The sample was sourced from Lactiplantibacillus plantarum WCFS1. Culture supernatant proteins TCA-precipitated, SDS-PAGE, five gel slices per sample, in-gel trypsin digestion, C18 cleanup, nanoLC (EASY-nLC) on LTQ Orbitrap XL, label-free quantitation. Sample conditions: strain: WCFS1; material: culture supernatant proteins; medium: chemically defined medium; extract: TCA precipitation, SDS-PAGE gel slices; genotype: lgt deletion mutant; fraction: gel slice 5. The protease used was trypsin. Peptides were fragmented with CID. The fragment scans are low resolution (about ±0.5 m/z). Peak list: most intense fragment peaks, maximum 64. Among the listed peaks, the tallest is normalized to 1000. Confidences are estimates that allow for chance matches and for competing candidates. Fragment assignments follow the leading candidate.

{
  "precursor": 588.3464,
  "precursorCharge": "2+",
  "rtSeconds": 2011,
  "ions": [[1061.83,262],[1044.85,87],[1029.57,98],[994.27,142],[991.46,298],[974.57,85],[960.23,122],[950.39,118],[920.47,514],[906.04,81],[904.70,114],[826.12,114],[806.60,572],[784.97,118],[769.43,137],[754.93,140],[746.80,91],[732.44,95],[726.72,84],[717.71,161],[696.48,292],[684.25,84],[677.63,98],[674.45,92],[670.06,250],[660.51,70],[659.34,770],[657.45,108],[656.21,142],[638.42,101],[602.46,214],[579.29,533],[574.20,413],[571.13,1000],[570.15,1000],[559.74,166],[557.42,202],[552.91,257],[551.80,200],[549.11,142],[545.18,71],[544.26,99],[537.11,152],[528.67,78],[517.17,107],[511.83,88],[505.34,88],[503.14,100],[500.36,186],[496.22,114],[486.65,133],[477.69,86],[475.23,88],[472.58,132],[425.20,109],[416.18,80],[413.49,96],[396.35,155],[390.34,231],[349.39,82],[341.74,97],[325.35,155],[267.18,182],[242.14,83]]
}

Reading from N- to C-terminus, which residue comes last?
That is lysine (K).

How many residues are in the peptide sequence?
12 amino acid residues.

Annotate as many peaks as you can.
mz,ion
390.34,y4
496.22,y10++
503.14,y5
517.17,b5
574.20,b6
579.29,parent-H2O++
602.46,y6
656.21,b7-NH3
659.34,y7
660.51,y7 M+1
769.43,b8-NH3
806.60,y8
920.47,y9
991.46,y10
1029.57,b11

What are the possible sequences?
#1 LAANFGVLGSVK (99%)

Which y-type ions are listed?
y4, y5, y6, y7, y8, y9 and y10.

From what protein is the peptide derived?
D-methionine ABC transporter, substrate binding protein (lp_1746, F9UPA0), residues 162 to 173.

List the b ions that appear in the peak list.
b5, b6 and b11.